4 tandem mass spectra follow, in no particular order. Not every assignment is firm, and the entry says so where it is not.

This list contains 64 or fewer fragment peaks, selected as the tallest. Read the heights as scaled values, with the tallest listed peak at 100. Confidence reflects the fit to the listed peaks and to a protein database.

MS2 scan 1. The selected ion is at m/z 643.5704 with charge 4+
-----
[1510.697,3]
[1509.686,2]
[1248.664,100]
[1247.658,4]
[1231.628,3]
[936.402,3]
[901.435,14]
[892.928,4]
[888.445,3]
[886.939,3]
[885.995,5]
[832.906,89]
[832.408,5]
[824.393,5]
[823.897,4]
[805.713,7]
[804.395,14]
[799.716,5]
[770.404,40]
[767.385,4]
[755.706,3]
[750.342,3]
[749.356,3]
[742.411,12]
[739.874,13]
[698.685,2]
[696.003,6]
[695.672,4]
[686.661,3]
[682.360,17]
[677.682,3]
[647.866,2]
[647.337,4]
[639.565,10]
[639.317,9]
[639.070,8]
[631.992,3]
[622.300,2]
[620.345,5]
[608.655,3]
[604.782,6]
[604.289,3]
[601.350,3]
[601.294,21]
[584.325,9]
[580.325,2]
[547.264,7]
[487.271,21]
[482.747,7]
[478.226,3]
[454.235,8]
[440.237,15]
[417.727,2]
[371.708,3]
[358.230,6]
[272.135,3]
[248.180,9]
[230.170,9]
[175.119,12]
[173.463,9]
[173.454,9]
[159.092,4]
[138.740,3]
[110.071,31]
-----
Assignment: (tmt)-QEPWHGENAK(tmt)GESGQSTN(deam)R (55%) or (tmt)-QEPWHGEN(deam)AK(tmt)GESGQSTNR (10%)
Explained peaks (best match): 110.071 is imm(H), 159.092 is imm(W), 175.119 is y(1), 230.170 is whole tag, 272.135 is y(2)-H2O, 358.230 is b(1), 454.235 is b(5)^2, 478.226 is y(4), 482.747 is b(6)^2, 487.271 is b(2), 547.264 is b(7)^2, 584.325 is b(3), 601.294 is y(15)^3, 604.289 is b(8)^2, 639.070 is parent-H2O^4, 639.317 is parent-NH3^4, 639.565 is parent-NH3^4 iso1, 647.337 is y(10)^2, 695.672 is y(17)^3, 696.003 is y(17)^3 iso1, 698.685 is b(15)^3, 739.874 is y(12)^2, 742.411 is a(4), 750.342 is y(7), 770.404 is b(4), 799.716 is b(18)^3, 804.395 is y(13)^2, 823.897 is y(14)-H2O^2, 824.393 is y(14)-NH3^2, 832.906 is y(14)^2, 892.928 is y(15)-NH3^2, 901.435 is y(15)^2, 936.402 is y(9)

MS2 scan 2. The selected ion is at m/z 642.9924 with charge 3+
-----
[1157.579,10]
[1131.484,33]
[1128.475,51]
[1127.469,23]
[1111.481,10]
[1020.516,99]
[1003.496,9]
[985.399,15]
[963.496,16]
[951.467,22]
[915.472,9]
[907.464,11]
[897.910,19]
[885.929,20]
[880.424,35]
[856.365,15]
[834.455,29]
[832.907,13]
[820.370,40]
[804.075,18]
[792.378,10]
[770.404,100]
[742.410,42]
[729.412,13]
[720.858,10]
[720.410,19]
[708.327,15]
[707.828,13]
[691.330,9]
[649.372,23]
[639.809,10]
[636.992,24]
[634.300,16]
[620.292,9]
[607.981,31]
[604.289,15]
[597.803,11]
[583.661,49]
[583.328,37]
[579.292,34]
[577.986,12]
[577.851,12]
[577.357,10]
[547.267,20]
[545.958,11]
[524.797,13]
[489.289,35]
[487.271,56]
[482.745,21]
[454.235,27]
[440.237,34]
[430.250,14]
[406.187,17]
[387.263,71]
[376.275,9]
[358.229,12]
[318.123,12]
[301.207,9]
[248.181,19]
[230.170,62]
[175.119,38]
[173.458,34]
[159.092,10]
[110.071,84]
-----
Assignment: (tmt)-QEPWHGENAK(tmt)GES (99%)
Termini: one end was not made by the enzyme
Explained peaks: 110.071 is imm(H), 159.092 is imm(W), 230.170 is whole tag, 358.229 is b(1), 454.235 is b(5)^2, 482.745 is b(6)^2, 487.271 is b(2), 547.267 is b(7)^2, 579.292 is y(9)^2, 604.289 is b(8)^2, 636.992 is parent-H2O^3, 639.809 is b(9)^2, 649.372 is y(4), 720.410 is y(5), 720.858 is y(11)^2, 742.410 is a(4), 770.404 is b(4), 834.455 is y(6), 907.464 is b(5), 963.496 is y(7), 1003.496 is y(8)-NH3, 1020.516 is y(8), 1157.579 is y(9)

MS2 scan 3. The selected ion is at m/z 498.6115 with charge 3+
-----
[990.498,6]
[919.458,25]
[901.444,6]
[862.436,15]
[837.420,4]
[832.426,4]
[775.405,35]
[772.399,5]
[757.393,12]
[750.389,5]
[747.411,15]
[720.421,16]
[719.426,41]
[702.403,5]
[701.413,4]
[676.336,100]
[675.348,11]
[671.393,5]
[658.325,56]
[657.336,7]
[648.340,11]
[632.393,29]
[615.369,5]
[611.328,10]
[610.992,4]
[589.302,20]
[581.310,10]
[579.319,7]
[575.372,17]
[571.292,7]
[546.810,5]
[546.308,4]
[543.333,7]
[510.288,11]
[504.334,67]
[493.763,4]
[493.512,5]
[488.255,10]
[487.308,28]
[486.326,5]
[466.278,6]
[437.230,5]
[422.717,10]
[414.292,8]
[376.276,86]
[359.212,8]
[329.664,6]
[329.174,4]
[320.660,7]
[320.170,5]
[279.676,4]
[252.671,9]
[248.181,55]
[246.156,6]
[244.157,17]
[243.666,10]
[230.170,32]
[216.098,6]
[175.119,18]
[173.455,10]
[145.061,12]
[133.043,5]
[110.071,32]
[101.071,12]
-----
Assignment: (tmt)-EQ(deam)TSVSGAQK(tmt) (99%)
Explained peaks: 101.071 is imm(Q), 145.061 is int SG, 216.098 is int SGA, 230.170 is whole tag, 244.157 is y(2)-NH3^2, 252.671 is y(2)^2, 279.676 is y(3)-NH3^2, 359.212 is b(1), 376.276 is y(1), 486.326 is y(2)-H2O, 487.308 is y(2)-NH3, 488.255 is b(2), 504.334 is y(2), 571.292 is b(3)-H2O, 575.372 is y(3), 589.302 is b(3), 615.369 is y(4)-NH3, 632.393 is y(4), 648.340 is a(4), 658.325 is b(4)-H2O, 676.336 is b(4), 701.413 is y(5)-H2O, 702.403 is y(5)-NH3, 719.426 is y(5), 747.411 is parent^2, 757.393 is b(5)-H2O, 775.405 is b(5), 862.436 is b(6), 901.444 is b(7)-H2O, 919.458 is b(7), 990.498 is b(8)

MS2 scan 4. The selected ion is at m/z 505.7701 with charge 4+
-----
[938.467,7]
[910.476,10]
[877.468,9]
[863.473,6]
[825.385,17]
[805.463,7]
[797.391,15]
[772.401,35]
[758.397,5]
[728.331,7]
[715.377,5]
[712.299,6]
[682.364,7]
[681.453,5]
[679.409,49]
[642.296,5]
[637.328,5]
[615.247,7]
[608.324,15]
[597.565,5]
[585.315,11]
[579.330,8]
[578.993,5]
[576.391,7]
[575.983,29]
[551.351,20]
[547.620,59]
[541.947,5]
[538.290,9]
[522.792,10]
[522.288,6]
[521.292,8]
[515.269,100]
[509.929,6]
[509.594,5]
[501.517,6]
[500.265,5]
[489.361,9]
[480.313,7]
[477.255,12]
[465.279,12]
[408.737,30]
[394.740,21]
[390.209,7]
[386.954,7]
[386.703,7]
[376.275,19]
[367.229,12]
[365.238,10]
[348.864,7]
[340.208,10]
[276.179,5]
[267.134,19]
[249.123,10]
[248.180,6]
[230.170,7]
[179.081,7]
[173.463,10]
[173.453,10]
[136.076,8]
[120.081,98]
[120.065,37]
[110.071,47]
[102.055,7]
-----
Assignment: (tmt)-HLAQHLN(deam)NDRNPLFT (90%) or (tmt)-HLAQHLNN(deam)DRNPLFT (5%)
Explained peaks (best match): 102.055 is y(1)-H2O, 110.071 is imm(H), 120.065 is y(1), 120.081 is imm(F), 230.170 is whole tag, 249.123 is y(2)-H2O, 267.134 is y(2), 276.179 is b(3)^2, 340.208 is b(4)^2, 348.864 is b(7)^3, 367.229 is b(1), 408.737 is b(5)^2, 465.279 is b(6)^2, 477.255 is b(10)^3, 480.313 is b(2), 501.517 is parent-NH3^4, 515.269 is b(11)^3, 522.792 is b(7)^2, 547.620 is b(12)^3, 551.351 is b(3), 585.315 is b(13)^3, 637.328 is b(9)^2, 679.409 is b(4), 715.377 is b(10)^2, 772.401 is b(11)^2, 877.468 is b(13)^2

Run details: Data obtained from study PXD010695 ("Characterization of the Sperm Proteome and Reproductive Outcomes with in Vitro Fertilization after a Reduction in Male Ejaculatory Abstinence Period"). Source species: Homo sapiens. Sperm proteins digested with trypsin; label-free LC-MS/MS proteomics and analysis of lysine modifications (trimethyl, butyryl, propionyl, malonyl). Digestion of the proteins employed trypsin. The instrument was Orbitrap Fusion, and the fragmentation method was HCD.